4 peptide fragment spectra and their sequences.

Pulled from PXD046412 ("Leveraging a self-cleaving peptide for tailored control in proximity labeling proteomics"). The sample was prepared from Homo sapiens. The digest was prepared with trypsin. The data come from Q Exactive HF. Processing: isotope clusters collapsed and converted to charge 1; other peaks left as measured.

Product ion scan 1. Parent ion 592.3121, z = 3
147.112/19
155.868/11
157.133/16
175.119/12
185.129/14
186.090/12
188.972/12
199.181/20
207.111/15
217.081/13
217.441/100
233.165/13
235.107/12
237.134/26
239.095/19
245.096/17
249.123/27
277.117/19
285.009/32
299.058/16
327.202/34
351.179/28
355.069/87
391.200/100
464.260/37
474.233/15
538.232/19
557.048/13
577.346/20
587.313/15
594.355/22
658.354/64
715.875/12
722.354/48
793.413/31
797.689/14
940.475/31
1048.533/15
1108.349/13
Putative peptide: VHNLITDFLALM[Oxidation]PM[Oxidation]K 99%
Peak assignments:
mz,ion
147.112,y1
237.134,b2
277.117,y2-NH3
327.202,y3-CH4SO
351.179,b3
391.200,y3
464.260,b4
474.233,y4-CH4SO
538.232,y4
577.346,b5
658.354,y6-CH4SO
722.354,y6
793.413,b7
940.475,b8

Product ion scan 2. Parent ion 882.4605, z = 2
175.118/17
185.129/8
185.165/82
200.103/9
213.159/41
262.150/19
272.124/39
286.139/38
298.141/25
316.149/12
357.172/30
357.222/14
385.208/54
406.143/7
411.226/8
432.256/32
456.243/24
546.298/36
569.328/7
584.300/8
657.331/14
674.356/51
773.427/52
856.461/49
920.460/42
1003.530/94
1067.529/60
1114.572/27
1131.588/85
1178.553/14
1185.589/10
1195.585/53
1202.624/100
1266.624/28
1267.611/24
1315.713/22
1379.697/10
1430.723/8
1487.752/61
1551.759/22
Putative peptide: IVGDLAQFM[Oxidation]VQNGLSR 99%
Peak assignments:
mz,ion
175.118,y1
185.129,internal LA
185.165,a2
200.103,internal AQ
213.159,b2
262.150,y2
272.124,internal VGD
286.139,internal GDL
357.222,y3-H2O
385.208,b4
432.256,y4
546.298,y5
569.328,b6
657.331,y6-NH3
674.356,y6
773.427,y7
856.461,y8-CH4SO
920.460,y8
1003.530,y9-CH4SO
1067.529,y9
1131.588,y10-CH4SO
1178.553,y10-NH3
1195.585,y10
1202.624,y11-CH4SO
1266.624,y11
1315.713,y12-CH4SO
1379.697,y12
1487.752,y14-CH4SO
1551.759,y14

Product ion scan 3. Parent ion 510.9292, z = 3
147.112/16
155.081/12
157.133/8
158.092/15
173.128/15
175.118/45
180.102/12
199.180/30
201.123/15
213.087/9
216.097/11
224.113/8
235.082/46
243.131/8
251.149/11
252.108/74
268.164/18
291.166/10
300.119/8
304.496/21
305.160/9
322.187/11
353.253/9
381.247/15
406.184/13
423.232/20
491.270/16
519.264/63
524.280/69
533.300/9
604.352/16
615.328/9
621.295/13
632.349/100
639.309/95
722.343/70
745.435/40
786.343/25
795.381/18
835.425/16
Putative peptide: NHPGLLLM[Oxidation]DTTFR 99%
Peak assignments:
mz,ion
155.081,internal PG
158.092,y1-NH3
175.118,y1
224.113,a2
235.082,b2-NH3
252.108,b2
268.164,internal PGL
305.160,y2-NH3
322.187,y2
381.247,internal PGLL
406.184,b4
423.232,y3
491.270,a5
519.264,b5
524.280,y4
604.352,a6
615.328,b6-NH3
621.295,y5-H2O
632.349,b6
639.309,y5
722.343,y6-CH4SO
745.435,b7
786.343,y6
835.425,y7-CH4SO

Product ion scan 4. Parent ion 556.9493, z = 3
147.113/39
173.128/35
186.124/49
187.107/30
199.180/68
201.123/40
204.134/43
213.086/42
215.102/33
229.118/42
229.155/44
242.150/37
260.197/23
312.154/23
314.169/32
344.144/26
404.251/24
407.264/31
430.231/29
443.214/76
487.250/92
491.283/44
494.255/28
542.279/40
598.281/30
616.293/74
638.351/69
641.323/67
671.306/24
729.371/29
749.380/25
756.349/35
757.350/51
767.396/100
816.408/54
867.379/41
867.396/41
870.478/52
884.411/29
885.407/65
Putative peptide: VDVEVPDVSLEGPEGK 99%
Peak assignments:
mz,ion
147.113,y1
186.124,y2-H2O
187.107,a2
204.134,y2
215.102,b2
312.154,internal VPD
314.169,b3
344.144,internal DVE
430.231,y4
443.214,b4
487.250,y5
542.279,b5
598.281,y6-H2O
616.293,y6
729.371,y7
816.408,y8